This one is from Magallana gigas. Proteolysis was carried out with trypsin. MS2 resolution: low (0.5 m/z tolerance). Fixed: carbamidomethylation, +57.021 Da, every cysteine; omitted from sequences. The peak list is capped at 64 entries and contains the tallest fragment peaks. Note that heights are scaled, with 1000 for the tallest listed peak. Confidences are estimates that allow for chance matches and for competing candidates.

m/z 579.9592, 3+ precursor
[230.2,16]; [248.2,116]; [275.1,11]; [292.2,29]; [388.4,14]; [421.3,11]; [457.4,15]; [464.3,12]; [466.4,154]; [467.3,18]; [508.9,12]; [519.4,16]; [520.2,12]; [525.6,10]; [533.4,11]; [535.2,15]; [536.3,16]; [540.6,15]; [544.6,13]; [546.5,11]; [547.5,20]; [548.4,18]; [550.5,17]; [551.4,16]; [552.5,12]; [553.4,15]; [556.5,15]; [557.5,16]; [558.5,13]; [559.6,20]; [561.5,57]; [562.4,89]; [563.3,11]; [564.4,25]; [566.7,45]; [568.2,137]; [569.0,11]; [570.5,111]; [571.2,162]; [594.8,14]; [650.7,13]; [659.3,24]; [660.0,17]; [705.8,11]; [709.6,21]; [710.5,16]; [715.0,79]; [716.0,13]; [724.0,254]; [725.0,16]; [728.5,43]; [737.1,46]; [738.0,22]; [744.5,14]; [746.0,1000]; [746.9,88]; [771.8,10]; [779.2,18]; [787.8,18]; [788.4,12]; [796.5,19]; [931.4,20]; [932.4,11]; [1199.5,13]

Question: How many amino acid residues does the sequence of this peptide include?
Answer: Length: 14 residues.

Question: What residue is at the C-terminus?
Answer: Lysine [K].

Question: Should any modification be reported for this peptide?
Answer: Negative.

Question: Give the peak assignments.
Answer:
  248.2 y2
  292.2 b2
  559.6 y9++
  568.2 b9++
  659.3 y11++
  715.0 y12-H2O++
  724.0 y12++
  737.1 b12-H2O++
  746.0 b12++

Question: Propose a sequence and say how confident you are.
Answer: YQEEAKKEQQLDTK
How sure: high, 99%
Competing matches: nothing close

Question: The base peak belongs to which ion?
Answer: That peak, m/z 746.0, is b12++: the first 12 residues (YQEEAKKEQQLD), charge 2+.

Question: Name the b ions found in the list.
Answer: b2, b9 and b12.